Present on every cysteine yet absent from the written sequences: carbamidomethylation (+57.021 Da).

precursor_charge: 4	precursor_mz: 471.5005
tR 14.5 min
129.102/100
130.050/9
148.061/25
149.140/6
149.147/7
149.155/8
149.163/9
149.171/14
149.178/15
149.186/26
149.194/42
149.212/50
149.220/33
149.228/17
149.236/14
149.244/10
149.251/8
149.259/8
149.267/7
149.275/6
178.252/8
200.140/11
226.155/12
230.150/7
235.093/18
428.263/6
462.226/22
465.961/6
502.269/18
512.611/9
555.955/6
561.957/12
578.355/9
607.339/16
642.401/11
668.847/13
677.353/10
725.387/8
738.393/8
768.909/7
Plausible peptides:
1) AKAATSPKATMSPRHLSE 0.90
PTMs: none; Molecular formula: C79H135N25O26S; Calculated monoisotopic mass: 1881.9731 Da; Error: -0.1 ppm; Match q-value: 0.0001
Matched peaks: 148.061 y1; 235.093 y2; 668.847 y12-NH3²⁺; 561.957 y16³⁺; 200.140 b2; 677.353 y12²⁺; 512.611 b15³⁺; 130.050 y1-H2O; 738.393 y6

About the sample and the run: The sample material stems from Homo sapiens. Conditions of this sample: material: cell lysate affinity pull-down; extract: anti-HA pull-down. The digest was prepared with Glu-C. Mass spectrometer: Orbitrap Fusion Lumos. Fragmentation method: HCD.